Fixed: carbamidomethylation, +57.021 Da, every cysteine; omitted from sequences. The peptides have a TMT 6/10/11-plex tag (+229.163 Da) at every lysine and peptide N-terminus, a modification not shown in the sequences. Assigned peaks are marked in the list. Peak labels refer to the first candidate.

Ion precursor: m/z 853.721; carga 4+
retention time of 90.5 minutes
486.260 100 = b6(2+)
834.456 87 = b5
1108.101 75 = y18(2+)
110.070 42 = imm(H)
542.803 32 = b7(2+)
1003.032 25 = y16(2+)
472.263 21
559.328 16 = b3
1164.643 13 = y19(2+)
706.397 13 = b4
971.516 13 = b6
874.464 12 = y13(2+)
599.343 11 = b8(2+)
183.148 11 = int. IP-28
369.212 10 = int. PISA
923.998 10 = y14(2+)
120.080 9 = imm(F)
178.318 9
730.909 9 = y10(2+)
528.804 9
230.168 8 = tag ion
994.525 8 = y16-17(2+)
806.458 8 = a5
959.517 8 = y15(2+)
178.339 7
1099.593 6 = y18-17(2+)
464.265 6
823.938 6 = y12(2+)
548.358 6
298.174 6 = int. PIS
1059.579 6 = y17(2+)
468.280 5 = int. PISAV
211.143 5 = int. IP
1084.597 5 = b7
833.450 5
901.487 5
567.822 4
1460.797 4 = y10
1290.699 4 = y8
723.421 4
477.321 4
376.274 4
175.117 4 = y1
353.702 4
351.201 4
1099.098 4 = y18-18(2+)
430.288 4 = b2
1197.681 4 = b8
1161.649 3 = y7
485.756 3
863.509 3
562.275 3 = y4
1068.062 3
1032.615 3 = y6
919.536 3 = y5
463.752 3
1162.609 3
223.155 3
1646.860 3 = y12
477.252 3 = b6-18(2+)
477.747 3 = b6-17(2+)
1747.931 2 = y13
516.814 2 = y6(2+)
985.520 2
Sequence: TVEFQHIIPISAVTGEGIEELKNCIR (confident)
Modifications: only the fixed ones
Elemental formula: C146[13C]8H253N37[15N]2O45S
Theoretical neutral mass: 3410.8638 Da
Intensity explained: 85%
Bond coverage: 20 of 25
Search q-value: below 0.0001
Source protein: GTP-binding protein 10 (GTPBP10, A4D1E9)
Residues: 315-340
Taxon: Homo sapiens
Stretches of unproven order: T1-V2, G15-E16, G17-I18, N23-I25

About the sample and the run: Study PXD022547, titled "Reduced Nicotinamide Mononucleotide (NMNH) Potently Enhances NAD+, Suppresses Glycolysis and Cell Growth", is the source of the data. Sample source (organism): Homo sapiens. Experimental condition: material: cultured cells. Proteins were cut into peptides with trypsin. MS/MS on Orbitrap Fusion Lumos, fragmentation by HCD.